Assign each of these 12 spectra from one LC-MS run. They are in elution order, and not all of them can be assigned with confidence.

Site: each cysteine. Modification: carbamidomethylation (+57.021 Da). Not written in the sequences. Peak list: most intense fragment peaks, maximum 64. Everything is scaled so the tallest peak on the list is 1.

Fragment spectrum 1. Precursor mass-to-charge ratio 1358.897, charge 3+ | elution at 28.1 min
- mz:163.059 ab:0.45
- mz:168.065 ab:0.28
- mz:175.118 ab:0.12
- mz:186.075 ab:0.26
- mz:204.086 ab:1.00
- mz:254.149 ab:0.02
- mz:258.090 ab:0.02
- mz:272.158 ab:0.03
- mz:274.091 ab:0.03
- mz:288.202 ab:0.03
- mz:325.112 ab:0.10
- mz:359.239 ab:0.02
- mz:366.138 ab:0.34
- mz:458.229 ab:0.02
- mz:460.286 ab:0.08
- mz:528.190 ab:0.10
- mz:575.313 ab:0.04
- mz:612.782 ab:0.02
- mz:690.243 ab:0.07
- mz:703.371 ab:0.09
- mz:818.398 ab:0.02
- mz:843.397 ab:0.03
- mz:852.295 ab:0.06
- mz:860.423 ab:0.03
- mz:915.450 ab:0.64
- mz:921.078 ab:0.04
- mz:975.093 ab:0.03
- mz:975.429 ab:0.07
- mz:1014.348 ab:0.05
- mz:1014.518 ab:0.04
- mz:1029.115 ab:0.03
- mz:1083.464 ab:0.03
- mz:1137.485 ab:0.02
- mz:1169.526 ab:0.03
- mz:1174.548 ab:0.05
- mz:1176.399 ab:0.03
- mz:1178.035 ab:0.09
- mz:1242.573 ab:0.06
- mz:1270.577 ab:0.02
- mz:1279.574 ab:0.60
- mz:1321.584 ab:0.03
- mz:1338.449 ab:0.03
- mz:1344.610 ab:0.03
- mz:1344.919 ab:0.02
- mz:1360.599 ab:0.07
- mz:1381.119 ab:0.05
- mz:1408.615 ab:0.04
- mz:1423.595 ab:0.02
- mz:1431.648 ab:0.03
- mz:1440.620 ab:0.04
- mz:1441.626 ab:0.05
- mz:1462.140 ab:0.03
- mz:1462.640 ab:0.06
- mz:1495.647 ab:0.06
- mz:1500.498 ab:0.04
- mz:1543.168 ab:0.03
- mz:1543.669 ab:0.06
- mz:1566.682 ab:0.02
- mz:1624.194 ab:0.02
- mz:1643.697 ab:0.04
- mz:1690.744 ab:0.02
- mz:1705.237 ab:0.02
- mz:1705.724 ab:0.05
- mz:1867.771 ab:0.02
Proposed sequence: unassigned

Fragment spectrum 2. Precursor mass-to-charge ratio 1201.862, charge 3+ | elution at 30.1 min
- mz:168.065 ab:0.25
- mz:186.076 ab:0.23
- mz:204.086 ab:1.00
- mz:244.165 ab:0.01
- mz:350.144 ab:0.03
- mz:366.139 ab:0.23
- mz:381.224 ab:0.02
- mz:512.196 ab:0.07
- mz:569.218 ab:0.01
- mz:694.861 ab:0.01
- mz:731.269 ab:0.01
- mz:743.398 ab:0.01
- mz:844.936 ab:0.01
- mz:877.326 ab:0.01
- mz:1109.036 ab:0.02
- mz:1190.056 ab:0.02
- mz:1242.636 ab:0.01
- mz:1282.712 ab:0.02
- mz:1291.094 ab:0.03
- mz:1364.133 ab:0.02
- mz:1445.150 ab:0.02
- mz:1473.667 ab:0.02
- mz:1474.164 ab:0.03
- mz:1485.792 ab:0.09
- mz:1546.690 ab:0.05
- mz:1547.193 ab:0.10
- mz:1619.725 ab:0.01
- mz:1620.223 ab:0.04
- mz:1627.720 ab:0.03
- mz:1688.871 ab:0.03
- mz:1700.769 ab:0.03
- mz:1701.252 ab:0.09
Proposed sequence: AEFNITLIHPK with an N-glycan of about 2321 Da, composition not settled (fairly confident)
Peak labels: HexNAc-2H2O = 168.065 | HexNAc-H2O = 186.076 | HexNAc = 204.086 | y(2) = 244.165 | HexHexNAc = 366.139 | y(3) = 381.224 | HexHexNAcFuc = 512.196 | Y1++ = 743.398 | Y2++ = 844.936 | Y0 = 1282.712 | Y1 = 1485.792 | Y2 = 1688.871

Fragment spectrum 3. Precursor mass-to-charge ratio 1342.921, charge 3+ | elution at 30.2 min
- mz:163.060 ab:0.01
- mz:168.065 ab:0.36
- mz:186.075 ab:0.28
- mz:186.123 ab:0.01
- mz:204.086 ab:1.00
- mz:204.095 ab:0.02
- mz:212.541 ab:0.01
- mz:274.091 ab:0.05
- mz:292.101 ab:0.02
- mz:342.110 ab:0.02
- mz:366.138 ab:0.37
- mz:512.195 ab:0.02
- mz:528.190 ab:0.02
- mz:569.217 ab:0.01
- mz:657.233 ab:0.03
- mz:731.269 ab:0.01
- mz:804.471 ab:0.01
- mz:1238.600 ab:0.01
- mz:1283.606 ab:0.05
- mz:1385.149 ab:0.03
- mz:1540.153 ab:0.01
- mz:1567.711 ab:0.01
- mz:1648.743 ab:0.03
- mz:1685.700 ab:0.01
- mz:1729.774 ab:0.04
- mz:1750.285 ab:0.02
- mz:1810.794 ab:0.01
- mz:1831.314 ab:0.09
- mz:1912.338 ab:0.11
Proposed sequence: none found

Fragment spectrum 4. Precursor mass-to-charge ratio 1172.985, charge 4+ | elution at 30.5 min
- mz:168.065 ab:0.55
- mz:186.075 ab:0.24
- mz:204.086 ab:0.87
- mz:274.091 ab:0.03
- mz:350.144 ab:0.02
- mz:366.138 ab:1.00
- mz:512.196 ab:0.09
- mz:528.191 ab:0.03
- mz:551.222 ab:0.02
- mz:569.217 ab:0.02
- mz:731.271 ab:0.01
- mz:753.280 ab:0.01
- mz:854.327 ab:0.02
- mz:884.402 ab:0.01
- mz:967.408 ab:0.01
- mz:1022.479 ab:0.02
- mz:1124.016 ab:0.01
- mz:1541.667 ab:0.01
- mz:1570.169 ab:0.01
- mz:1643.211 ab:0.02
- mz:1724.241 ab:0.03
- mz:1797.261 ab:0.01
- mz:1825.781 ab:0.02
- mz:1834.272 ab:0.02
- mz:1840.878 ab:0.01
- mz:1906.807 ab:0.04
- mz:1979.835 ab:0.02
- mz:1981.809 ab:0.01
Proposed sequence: YLPVNSSLLTSDCSER, glycosylated (about 2848 Da of glycan, composition uncertain) (fairly confident)
Peak labels: HexNAc-2H2O = 168.065 | HexNAc-H2O = 186.075 | HexNAc = 204.086 | HexHexNAc = 366.138 | HexHexNAcFuc = 512.196 | Hex2HexNAc = 528.191 | y(4) = 551.222 | y(6) = 753.280 | y(7) = 854.327 | y(8) = 967.408 | Y1++ = 1022.479 | Y2++ = 1124.016 | Y0 = 1840.878

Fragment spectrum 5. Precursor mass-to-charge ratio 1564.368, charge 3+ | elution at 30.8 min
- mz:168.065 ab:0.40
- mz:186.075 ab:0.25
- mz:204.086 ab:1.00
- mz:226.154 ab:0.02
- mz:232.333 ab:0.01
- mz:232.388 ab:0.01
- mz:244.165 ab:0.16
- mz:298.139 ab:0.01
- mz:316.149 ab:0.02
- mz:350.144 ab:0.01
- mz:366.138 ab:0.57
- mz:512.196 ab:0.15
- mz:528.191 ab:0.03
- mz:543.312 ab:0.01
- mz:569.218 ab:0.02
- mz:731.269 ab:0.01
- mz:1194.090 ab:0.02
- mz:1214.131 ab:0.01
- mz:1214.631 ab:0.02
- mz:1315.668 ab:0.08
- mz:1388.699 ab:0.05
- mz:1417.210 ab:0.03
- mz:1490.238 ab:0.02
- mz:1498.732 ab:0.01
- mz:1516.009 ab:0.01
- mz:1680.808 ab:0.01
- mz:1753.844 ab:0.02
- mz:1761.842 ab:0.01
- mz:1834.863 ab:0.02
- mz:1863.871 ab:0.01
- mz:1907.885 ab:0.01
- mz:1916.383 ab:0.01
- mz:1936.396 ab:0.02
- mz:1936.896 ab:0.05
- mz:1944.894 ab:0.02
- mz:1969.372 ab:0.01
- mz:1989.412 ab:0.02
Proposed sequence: no reliable match

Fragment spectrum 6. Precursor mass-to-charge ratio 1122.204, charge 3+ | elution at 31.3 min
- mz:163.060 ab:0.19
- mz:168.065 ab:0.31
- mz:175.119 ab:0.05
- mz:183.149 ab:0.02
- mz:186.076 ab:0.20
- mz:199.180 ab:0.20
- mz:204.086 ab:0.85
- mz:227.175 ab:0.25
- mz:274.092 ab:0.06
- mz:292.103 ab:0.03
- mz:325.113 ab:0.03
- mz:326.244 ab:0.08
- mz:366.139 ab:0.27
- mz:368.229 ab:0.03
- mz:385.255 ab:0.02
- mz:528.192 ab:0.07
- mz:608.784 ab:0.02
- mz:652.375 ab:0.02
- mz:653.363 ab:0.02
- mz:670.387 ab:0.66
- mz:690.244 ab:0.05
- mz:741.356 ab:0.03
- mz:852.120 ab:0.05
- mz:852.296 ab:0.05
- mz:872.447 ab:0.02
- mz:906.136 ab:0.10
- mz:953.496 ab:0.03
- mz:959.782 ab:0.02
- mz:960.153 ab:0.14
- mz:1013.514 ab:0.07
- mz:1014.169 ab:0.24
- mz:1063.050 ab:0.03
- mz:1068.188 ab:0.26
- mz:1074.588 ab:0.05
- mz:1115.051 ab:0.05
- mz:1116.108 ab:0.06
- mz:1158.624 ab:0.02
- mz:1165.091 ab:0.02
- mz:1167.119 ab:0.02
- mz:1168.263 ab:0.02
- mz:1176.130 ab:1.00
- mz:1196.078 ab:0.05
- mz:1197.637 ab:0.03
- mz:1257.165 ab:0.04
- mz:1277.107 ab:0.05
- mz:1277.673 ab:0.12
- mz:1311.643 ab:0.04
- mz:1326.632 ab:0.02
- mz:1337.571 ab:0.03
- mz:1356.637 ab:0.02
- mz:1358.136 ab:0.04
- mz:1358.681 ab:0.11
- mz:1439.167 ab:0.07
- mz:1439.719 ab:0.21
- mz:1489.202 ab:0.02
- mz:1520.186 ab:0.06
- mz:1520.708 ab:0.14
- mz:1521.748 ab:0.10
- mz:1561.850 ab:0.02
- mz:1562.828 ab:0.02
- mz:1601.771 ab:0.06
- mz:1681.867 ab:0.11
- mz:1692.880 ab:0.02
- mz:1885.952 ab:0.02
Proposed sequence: IIVPLNNRENISDPTSPLR plus an N-glycan near 1216 Da; its composition is open (fairly confident)
Peak labels: HexNAc-2H2O = 168.065 | y(1) = 175.119 | HexNAc-H2O = 186.076 | a(2) = 199.180 | HexNAc = 204.086 | b(2) = 227.175 | b(3) = 326.244 | HexHexNAc = 366.139 | y(3)-NH3 = 368.229 | y(3) = 385.255 | Hex2HexNAc = 528.192 | y(6)-H2O = 652.375 | y(6)-NH3 = 653.363 | y(6) = 670.387 | Y2+++ = 852.120 | y(8) = 872.447 | Y3+++ = 906.136 | Y4+++ = 960.153 | Y5+++ = 1014.169 | Y0++ = 1074.588 | Y1++ = 1176.130 | Y2++ = 1277.673 | Y4++ = 1439.719

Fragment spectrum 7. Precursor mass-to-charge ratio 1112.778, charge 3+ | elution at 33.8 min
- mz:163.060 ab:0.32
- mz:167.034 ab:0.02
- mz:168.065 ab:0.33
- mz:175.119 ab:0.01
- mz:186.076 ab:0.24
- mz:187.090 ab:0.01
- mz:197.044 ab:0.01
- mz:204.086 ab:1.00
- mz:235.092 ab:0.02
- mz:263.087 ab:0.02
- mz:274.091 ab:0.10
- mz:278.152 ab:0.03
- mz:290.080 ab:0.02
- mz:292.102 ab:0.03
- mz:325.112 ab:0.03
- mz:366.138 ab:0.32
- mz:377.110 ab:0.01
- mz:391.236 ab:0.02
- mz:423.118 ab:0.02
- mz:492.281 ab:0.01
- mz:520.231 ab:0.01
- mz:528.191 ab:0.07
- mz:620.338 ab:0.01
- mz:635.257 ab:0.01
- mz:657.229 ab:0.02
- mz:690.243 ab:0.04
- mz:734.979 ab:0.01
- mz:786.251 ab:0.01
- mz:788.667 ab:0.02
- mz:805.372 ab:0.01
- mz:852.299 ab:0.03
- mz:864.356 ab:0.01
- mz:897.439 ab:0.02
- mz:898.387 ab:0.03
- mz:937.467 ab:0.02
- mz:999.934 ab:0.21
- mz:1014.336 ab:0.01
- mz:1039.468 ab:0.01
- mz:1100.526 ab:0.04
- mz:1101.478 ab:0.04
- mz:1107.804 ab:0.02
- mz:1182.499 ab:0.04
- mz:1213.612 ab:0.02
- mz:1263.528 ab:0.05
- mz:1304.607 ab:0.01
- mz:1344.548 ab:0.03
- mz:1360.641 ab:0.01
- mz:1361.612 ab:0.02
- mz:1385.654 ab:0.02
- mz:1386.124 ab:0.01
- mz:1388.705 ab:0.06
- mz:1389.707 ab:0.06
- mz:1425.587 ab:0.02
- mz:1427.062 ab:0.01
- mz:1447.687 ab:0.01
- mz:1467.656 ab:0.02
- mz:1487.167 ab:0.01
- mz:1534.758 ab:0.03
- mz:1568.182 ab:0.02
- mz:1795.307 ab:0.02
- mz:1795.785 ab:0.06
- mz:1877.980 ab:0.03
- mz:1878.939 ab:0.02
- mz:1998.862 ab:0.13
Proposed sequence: MMCESFIYNQTLMK carrying about 1541 Da of N-glycan of unsettled composition (fairly confident)
Peak labels: HexNAc-2H2O = 168.065 | HexNAc-H2O = 186.076 | HexNAc = 204.086 | a(2) = 235.092 | b(2) = 263.087 | y(2) = 278.152 | int(CE) = 290.080 | HexHexNAc = 366.138 | int(CES) = 377.110 | y(3) = 391.236 | b(3) = 423.118 | y(4) = 492.281 | Hex2HexNAc = 528.191 | y(5) = 620.338 | b(6) = 786.251 | Y3+++ = 788.667 | y(7) = 897.439 | Y0++ = 898.387 | Y1++ = 999.934 | Y2++ = 1101.478 | Y3++ = 1182.499 | Y4++ = 1263.528 | Y5++ = 1344.548 | Y0 = 1795.785 | Y1 = 1998.862

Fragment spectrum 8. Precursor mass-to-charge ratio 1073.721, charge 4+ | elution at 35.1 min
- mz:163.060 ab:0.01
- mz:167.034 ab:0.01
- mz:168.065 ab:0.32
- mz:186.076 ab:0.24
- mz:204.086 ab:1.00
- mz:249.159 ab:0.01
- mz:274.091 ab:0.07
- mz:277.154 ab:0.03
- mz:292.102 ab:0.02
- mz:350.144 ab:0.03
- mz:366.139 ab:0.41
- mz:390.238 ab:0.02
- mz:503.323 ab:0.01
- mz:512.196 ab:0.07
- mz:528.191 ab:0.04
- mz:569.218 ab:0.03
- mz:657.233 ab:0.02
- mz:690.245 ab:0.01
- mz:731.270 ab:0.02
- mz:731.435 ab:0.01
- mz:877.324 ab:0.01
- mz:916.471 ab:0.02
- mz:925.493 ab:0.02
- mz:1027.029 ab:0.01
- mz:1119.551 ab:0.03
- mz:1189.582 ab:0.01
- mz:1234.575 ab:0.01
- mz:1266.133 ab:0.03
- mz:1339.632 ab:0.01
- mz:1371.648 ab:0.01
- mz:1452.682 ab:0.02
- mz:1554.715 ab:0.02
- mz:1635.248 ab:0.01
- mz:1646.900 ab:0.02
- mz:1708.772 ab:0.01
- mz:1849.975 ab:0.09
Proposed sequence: YIIILDPAISGNETK carrying about 2645 Da of N-glycan of unsettled composition (fairly confident)
Peak labels: HexNAc-2H2O = 168.065 | HexNAc-H2O = 186.076 | HexNAc = 204.086 | a(2) = 249.159 | b(2) = 277.154 | HexHexNAc = 366.139 | b(3) = 390.238 | b(4) = 503.323 | HexHexNAcFuc = 512.196 | Hex2HexNAc = 528.191 | b(6) = 731.435 | y(9) = 916.471 | Y1++ = 925.493 | Y2++ = 1027.029 | Y0 = 1646.900 | Y1 = 1849.975

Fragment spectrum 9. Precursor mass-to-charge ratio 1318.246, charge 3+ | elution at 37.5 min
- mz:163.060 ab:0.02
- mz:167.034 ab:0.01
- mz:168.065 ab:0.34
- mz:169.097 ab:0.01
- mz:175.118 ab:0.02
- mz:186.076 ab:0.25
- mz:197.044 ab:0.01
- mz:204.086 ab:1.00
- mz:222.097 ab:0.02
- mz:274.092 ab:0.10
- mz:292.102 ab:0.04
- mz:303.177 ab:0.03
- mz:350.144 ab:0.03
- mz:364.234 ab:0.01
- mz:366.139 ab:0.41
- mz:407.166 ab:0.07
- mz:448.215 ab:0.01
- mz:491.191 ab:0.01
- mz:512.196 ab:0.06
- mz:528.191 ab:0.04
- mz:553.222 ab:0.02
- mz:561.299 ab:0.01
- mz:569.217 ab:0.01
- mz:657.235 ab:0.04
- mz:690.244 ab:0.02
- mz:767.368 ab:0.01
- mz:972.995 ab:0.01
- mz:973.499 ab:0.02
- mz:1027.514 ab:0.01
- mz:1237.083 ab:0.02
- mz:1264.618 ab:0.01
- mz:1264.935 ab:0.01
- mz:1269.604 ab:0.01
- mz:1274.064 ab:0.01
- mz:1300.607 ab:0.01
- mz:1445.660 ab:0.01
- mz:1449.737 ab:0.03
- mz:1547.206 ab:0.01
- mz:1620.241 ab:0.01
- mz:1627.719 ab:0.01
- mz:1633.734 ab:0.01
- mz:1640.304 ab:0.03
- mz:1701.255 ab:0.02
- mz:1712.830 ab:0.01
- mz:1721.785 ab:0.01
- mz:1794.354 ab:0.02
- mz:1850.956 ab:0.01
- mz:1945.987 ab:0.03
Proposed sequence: no peptide assigned

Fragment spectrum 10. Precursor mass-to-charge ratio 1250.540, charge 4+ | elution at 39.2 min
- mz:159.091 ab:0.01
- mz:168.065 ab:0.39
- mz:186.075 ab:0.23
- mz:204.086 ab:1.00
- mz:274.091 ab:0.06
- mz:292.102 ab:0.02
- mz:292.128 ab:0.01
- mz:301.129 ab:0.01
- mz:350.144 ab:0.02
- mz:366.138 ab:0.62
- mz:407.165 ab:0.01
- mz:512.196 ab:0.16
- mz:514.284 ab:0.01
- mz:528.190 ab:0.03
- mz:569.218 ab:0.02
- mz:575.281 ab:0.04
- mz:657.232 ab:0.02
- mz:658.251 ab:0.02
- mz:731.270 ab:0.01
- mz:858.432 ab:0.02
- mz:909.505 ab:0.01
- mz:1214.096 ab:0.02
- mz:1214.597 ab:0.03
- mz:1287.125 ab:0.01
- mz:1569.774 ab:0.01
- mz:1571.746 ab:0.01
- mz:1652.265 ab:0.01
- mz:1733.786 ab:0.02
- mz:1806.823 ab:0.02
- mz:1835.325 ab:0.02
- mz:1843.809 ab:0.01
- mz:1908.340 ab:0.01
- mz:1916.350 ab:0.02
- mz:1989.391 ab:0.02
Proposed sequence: unknown

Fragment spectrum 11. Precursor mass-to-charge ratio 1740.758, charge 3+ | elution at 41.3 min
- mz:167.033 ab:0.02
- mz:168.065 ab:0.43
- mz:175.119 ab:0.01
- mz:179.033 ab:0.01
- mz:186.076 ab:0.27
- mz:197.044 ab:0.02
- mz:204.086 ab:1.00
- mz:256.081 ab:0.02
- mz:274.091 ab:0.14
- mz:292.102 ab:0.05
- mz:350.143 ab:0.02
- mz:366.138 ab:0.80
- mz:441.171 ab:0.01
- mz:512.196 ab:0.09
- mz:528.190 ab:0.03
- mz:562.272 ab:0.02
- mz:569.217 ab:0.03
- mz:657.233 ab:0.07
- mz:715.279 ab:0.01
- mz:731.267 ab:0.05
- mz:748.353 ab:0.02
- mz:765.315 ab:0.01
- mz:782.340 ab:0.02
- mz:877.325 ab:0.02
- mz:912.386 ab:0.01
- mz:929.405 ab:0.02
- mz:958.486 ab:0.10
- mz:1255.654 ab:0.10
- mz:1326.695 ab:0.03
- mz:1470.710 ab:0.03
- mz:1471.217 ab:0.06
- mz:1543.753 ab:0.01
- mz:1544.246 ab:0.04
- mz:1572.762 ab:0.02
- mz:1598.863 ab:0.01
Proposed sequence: NPNNDQVFPNGTLAPSIPIWGGSWR with an N-glycan of about 2483 Da, composition not settled (fairly confident)
Peak labels: HexNAc-2H2O = 168.065 | y(1) = 175.119 | HexNAc-H2O = 186.076 | HexNAc = 204.086 | HexHexNAc = 366.138 | int(PNND) = 441.171 | HexHexNAcFuc = 512.196 | Hex2HexNAc = 528.190 | y(5) = 562.272 | y(6) = 748.353 | b(7)-NH3 = 765.315 | b(7) = 782.340 | b(8)-NH3 = 912.386 | b(8) = 929.405 | y(8) = 958.486 | y(11) = 1255.654 | y(12) = 1326.695 | Y1++ = 1470.710 | Y1++ 13C = 1471.217 | Y1+Fuc++ = 1543.753 | Y1+Fuc++ 13C = 1544.246

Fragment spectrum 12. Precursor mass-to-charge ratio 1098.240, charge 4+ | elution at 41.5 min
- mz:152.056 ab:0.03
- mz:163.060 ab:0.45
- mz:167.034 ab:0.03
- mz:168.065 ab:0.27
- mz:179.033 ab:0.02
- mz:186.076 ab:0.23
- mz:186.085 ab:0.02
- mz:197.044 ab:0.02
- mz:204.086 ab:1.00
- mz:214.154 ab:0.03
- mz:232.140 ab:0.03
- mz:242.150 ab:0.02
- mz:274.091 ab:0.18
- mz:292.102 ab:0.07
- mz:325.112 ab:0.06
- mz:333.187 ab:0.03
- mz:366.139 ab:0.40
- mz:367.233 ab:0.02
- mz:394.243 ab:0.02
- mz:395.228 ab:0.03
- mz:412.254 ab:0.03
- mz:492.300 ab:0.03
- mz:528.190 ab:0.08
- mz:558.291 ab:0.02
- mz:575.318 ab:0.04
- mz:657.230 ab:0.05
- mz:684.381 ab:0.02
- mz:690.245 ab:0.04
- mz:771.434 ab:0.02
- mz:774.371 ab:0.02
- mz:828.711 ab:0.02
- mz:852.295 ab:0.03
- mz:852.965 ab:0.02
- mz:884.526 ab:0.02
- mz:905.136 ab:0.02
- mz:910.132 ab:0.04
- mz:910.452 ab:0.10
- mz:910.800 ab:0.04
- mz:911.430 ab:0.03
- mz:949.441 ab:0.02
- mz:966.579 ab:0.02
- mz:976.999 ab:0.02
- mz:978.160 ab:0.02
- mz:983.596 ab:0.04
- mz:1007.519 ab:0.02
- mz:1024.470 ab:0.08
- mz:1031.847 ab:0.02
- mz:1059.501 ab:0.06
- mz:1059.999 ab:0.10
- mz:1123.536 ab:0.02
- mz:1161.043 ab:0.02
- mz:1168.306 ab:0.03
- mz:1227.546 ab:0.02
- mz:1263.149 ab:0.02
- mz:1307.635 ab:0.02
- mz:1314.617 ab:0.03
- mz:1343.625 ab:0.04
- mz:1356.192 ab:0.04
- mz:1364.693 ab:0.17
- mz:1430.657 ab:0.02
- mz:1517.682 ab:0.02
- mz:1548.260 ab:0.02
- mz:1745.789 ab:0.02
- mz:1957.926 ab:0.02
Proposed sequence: QIGLYPVLVIDSSGYVNPNYTGR carrying about 1865 Da of N-glycan of unsettled composition (fairly confident)
Peak labels: HexNAc-2H2O = 168.065 | HexNAc-H2O = 186.076 | HexNAc = 204.086 | a(2) = 214.154 | y(2) = 232.140 | b(2) = 242.150 | y(3) = 333.187 | HexHexNAc = 366.139 | b(4)-H2O = 394.243 | b(4)-NH3 = 395.228 | b(4) = 412.254 | Hex2HexNAc = 528.190 | b(5)-NH3 = 558.291 | b(5) = 575.318 | b(7) = 771.434 | b(8) = 884.526 | Y1+++ = 910.132 | b(9)-NH3 = 966.579 | b(9) = 983.596 | Y3+++ = 1031.847 | Y0++ = 1263.149 | y(12) = 1314.617 | Y1++ = 1364.693

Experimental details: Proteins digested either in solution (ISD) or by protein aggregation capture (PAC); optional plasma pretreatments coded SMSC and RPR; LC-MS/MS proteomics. Digestion was done with trypsin. The experiment used HCD for fragmentation.